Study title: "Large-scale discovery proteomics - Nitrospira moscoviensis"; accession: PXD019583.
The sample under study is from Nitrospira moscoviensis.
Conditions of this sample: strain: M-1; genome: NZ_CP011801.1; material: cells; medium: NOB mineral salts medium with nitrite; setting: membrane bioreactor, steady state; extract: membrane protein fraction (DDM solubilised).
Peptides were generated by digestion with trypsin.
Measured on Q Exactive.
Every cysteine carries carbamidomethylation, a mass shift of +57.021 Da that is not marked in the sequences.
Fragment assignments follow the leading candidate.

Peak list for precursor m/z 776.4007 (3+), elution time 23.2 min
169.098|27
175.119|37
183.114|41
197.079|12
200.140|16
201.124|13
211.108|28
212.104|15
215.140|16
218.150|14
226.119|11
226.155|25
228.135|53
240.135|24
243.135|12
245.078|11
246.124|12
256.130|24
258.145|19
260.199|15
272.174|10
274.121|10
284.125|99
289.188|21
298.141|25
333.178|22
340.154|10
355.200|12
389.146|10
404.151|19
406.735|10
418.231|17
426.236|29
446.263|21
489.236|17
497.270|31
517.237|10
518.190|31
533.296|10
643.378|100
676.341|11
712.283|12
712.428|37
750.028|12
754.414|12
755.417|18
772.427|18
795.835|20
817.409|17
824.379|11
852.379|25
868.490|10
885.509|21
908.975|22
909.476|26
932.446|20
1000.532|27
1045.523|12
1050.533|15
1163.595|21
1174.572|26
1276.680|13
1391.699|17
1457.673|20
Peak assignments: 218.150 y(2), 289.188 y(3), 418.231 y(4), 643.378 y(6), 772.427 y(7), 885.509 y(8), 1000.532 y(9), 1163.595 y(10), 1276.680 y(11), 1391.699 y(12), 908.975 y(16)²⁺, 1050.533 y(19)²⁺, 228.135 b(2), 201.124 y(2)-NH3, 754.414 y(7)-H2O, 211.108 b(2)-NH3, 200.140 a(2), 284.125 internal-PGE, 298.141 internal-EPA, 355.200 internal-EPK, 426.236 internal-PAEK, 497.270 internal-PKEAA, 909.476 y(16)²⁺ 13C
Peptide candidates:
  INPGEPAEKDLYDLEPKEAAK (0.99)
Modified residues: none
Calculated monoisotopic mass: 2326.1693 Da
Precursor error: +4.7 ppm
Share of listed intensity explained: 47%
Backbone bonds with an ion: 12 of 20
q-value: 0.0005
Species: Nitrospira moscoviensis
Observed mass: 2326.180 Da